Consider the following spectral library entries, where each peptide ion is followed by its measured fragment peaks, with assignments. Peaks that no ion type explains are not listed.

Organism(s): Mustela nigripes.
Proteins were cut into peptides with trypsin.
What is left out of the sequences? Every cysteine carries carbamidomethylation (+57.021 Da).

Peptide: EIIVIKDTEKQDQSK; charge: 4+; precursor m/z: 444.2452
215.139=38 <a2+>
225.123=10 <b2-H2O+>
234.144=20 <y2+>
338.207=12 <b3-H2O+>
344.194=8 <y3-H2O+>
345.178=17 <y3-NH3+>
362.205=18 <y3+>
367.196=9 <y6++>
402.869=9 <y10+++>
440.563=15 <y11+++>
473.590=21 <y12+++>
477.233=24 <y4+>
482.239=19 <y8++>
530.748=10 <y9-H2O++>
539.753=32 <y9++>
588.263=8 <y5-NH3+>
594.796=19 <y10-H2O++>
595.297=34 <y10-NH3++>
603.801=100 <y10++>
605.290=23 <y5+>
651.343=11 <y11-H2O++>
651.835=11 <y11-NH3++>
660.343=70 <y11++>
709.879=16 <y12++>
733.384=16 <y6+>
845.394=12 <y7-NH3+>
862.421=10 <y7+>
963.467=18 <y8+>
1060.492=10 <y9-H2O+>
1061.493=10 <y9-H2O+ M+1>
1078.503=36 <y9+>
1206.597=11 <y10+>
Assignment confidence: 99%